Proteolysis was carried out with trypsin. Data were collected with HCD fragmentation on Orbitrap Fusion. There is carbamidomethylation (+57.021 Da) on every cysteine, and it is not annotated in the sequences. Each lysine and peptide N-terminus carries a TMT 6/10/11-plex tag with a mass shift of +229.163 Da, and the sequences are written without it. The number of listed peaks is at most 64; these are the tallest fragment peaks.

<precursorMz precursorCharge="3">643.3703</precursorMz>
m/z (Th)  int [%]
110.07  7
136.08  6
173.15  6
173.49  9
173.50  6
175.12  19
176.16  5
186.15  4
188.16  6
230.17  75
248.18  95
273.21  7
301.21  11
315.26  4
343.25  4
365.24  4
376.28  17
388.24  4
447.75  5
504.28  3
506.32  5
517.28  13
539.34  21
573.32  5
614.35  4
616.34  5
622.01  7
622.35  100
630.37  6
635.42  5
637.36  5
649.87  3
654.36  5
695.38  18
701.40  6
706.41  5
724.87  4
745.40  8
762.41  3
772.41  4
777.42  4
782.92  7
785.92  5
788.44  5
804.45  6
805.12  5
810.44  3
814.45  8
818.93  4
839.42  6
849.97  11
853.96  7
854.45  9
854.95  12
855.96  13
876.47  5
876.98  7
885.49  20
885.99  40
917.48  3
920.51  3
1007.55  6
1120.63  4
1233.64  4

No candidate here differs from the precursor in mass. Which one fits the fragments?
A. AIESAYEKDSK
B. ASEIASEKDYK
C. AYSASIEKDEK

Answer: B
In terms of matched b and y ions, the counts are 7 for A, 16 for B and 4 for C.

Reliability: 99%
Annotation: immonium Y (136.08), tag ion (230.17), a1 (273.21), b1 (301.21), y1 (376.28), b2 (388.24), y4^2 (506.32), b3 (517.28), y2 (539.34), y6^2 (614.35), b4 (630.37), parent-H2O^3 (637.36), y7^2 (649.87), y3 (654.36), b9^2 (695.38), b5 (701.40), y8^2 (706.41), b6 (788.44), y10^2 (814.45), b7 (917.48)